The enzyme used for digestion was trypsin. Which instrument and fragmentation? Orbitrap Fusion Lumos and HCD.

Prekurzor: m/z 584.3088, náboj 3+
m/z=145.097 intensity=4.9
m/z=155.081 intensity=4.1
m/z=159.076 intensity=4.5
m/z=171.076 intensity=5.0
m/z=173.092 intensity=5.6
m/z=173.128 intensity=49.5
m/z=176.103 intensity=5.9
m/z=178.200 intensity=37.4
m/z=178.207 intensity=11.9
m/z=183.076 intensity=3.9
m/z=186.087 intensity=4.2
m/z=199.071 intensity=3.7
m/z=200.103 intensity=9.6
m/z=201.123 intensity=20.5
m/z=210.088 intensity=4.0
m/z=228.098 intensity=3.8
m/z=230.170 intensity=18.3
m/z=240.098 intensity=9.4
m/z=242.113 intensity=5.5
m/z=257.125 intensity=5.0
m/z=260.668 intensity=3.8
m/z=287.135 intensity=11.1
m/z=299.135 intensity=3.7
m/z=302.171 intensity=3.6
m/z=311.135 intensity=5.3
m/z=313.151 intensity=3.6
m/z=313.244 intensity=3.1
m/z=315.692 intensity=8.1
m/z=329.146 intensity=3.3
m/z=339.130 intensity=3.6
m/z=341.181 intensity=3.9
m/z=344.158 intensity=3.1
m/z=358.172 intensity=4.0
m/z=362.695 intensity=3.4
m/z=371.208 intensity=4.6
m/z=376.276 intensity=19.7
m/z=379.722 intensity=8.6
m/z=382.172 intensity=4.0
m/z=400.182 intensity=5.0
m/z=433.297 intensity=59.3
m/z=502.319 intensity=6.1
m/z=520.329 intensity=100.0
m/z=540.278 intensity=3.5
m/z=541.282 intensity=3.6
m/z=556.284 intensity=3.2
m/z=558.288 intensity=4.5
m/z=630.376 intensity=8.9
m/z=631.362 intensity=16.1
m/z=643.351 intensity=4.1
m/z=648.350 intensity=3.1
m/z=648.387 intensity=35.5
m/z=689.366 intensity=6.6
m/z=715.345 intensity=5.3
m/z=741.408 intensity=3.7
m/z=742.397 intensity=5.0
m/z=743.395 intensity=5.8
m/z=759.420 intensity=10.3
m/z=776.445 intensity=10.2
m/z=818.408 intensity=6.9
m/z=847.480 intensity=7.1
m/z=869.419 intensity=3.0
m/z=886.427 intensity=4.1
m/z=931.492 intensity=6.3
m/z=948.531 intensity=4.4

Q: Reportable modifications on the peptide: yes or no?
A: Yes. To be listed: a TMT 6/10/11-plex tag on K16.

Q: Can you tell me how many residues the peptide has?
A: Length: 16 residues.

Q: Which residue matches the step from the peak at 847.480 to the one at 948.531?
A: That is a gap of 101.051, so it matches threonine (T) (residue mass 101.048).

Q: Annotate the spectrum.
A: 376.276 (y1 +K[TMT6plex]); 433.297 (y2 +G); 520.329 (y3 +S); 260.668 (y3^2+); 648.387 (y4 +Q); 776.445 (y5 +Q); 847.480 (y6 +A); 948.531 (y7 +T); 201.123 (b2 +SL); 302.171 (b3 +T); 558.288 (b6 +GQA); 502.319 (y3-H2O); 630.376 (y4-H2O); 631.362 (y4-NH3); 315.692 (y4-H2O^2+); 759.420 (y5-NH3); 379.722 (y5-H2O^2+); 341.181 (b4-H2O); 540.278 (b6-H2O); 886.427 (b10-H2O); 173.128 (a2); 145.097 (int(AT-CO)); 155.081 (int(AT-H2O)); 159.076 (int(TG)); 173.092 (int(AT)); 186.087 (int(GQ)); 200.103 (int(QA)); 257.125 (int(QQ)); 287.135 (int(TGQ)); 344.158 (int(QQS)); 358.172 (int(TGQA)); 230.170 (whole tag)

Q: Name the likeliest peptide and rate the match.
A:
  SLTGQASSATAQQSGK[TMT6plex] (high, 99%)